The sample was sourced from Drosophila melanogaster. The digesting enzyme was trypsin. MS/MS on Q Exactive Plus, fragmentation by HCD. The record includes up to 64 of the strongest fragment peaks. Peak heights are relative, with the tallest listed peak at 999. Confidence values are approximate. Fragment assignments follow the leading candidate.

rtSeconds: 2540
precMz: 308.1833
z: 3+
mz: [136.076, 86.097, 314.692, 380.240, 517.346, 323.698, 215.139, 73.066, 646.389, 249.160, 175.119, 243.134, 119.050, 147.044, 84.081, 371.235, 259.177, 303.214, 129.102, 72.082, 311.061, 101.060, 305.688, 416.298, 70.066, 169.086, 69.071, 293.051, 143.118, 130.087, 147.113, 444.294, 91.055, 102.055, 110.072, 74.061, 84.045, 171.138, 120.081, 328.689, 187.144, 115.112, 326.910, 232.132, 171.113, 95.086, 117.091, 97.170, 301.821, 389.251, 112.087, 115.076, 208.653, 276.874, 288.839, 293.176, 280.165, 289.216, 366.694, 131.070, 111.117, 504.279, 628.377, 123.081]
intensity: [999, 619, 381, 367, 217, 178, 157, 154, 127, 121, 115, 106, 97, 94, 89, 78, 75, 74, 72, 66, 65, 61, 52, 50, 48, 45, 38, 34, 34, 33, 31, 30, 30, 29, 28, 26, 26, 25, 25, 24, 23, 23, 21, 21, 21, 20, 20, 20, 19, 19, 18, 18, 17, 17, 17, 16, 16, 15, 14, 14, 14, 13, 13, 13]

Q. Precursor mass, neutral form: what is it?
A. 921.528 Da, from (m/z − 1.00728) × 3.

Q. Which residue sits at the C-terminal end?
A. Arginine [R].

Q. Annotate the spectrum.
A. immonium T = 74.061; immonium E-H2O = 84.045; immonium K-NH3 = 84.081; immonium L/I = 86.097; immonium E = 102.055; immonium R-NH3 = 112.087; immonium Y = 136.076; y1 = 175.119; TI-CO internal = 187.144; y3++ = 208.653; TI internal = 215.139; IE internal = 243.134; a2 = 249.160; y4++ = 259.177; y2 = 303.214; y5-H2O++ = 314.692; y5++ = 323.698; y6-H2O++ = 371.235; y6++ = 380.240; y3 = 416.298; y4 = 517.346; y5-H2O = 628.377; y5 = 646.389

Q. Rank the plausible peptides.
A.
#1 YIETIKR (99%)

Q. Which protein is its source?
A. Nuclear pore complex protein Nup160 homolog (Nup160, Q9VKJ3), residues 1384 to 1390.

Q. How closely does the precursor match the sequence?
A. The error is -0.3 ppm relative to the theoretical m/z of 308.1834.

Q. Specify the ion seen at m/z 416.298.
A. m/z 416.298 corresponds to y3, i.e. the last 3 residues (IKR), charge 1+.